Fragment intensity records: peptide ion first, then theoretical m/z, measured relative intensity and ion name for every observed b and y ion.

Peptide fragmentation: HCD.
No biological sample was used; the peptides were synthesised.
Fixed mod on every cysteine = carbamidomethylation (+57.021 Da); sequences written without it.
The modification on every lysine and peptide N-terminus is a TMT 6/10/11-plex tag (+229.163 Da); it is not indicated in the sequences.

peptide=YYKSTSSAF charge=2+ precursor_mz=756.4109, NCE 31
166.09(5) "y1";
237.12(4) "y2";
393.23(22) "b1";
500.80(11) "b4²⁺";
551.32(29) "b5²⁺";
556.30(12) "b2";
594.84(55) "b6²⁺";
638.35(100) "b7²⁺";
673.87(98) "b8²⁺";
913.55(5) "b3";
956.53(15) "y7";
1000.59(4) "b4";
1119.59(32) "y8";
1275.70(2) "b7"

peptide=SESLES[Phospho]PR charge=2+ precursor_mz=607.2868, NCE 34
175.12(17) "y1";
272.17(100) "y2";
317.20(3) "b1";
439.17(1) "y3";
446.24(7) "b2";
533.28(7) "b3";
646.36(11) "b4";
775.40(9) "b5"

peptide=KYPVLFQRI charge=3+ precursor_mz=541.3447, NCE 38
132.10(5) "y1";
288.20(4) "y2";
294.22(59) "b1²⁺";
375.75(87) "b2²⁺";
416.26(6) "y3";
424.28(12) "b3²⁺";
436.77(5) "y7²⁺";
473.81(85) "b4²⁺";
530.35(100) "b5²⁺";
563.33(24) "y4";
587.43(12) "b1";
603.89(41) "b6²⁺";
667.92(26) "b7²⁺";
676.41(98) "y5";
750.49(6) "b2";
775.48(10) "y6";
872.54(54) "y7";
1035.60(13) "y8"

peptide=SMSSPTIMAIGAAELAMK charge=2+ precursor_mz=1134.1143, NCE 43
317.20(88) "b1";
376.28(79) "y1";
448.24(71) "b2";
507.32(57) "y2";
535.27(85) "b3";
578.35(66) "y3";
622.31(100) "b4";
691.44(30) "y4";
820.41(82) "b6";
891.52(13) "y6";
933.49(70) "b7";
1019.58(38) "y8";
1064.53(55) "b8";
1132.66(12) "y9";
1135.57(26) "b9";
1248.65(12) "b10";
1334.74(13) "y11"

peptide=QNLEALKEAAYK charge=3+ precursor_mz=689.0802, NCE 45
358.23(85) "b1";
376.28(79) "y1";
472.27(100) "b2";
539.34(49) "y2";
585.36(43) "b3";
610.38(36) "y3";
628.39(12) "b7²⁺";
640.90(3) "y7²⁺";
676.42(6) "y8²⁺";
681.41(41) "y4";
692.91(19) "b8²⁺";
714.40(99) "b4";
728.43(10) "b9²⁺";
740.94(2) "y9²⁺";
763.95(3) "b10²⁺";
785.44(69) "b5";
810.46(29) "y5";
854.51(9) "y11²⁺";
898.52(39) "b6";
1167.71(5) "y6"

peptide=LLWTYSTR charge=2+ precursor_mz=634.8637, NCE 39
175.12(85) "y1";
276.17(13) "y2";
343.25(100) "b1";
363.20(10) "y3";
456.34(67) "b2";
526.26(10) "y4";
627.31(18) "y5";
642.42(35) "b3";
743.47(40) "b4";
813.39(27) "y6";
906.53(11) "b5";
926.47(35) "y7";
993.56(7) "b6"